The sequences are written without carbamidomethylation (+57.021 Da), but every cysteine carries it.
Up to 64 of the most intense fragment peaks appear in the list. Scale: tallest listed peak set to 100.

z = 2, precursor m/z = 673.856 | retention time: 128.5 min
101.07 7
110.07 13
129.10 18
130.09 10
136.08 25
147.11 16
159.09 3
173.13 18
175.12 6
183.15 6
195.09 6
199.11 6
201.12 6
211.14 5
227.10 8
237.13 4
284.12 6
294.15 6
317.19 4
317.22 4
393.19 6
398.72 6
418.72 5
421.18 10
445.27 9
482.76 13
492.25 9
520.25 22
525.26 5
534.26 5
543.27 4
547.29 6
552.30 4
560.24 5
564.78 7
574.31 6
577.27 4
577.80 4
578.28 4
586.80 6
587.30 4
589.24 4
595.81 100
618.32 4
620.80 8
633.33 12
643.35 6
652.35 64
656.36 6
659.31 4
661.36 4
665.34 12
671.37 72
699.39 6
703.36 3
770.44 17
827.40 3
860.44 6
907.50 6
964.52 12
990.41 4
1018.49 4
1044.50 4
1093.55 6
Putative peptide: [Carbamyl]-LPEGHVPEGAGLK
Reliability: 99%
Could also be: none close
PTMs: carbamylation on the N-terminus | Theoretical neutral mass: 1345.6990 Da | Explained intensity: 58% | Protein match: Protein AHNAK2 (AHNAK2, Q8IVF2) | Neutral mass: 1345.697 Da | Order not shown by the fragments: G9-A10, G11-L12
Peak annotations:
* 110.07 = imm H
* 129.10 = a1
* 130.09 = y1-17
* 147.11 = y1
* 195.09 = internal GH
* 199.11 = internal PE-28
* 227.10 = internal PE
* 237.13 = internal HV
* 284.12 = internal PEG
* 294.15 = internal GHV
* 317.22 = y3
* 421.18 = internal PEGH
* 445.27 = y5
* 482.76 = y10^2
* 520.25 = internal PEGHV
* 547.29 = y11^2
* 574.31 = y6
* 577.27 = b5
* 586.80 = y12-18^2
* 587.30 = y12-17^2
* 595.81 = y12^2
* 665.34 = prec-17^2
* 671.37 = y7
* 770.44 = y8
* 907.50 = y9
* 964.52 = y10
* 1093.55 = y11

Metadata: Biological source: Homo sapiens. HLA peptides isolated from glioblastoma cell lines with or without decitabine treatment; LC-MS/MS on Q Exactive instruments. Sample conditions: material: glioblastoma cell line cells. Dissociation method: HCD.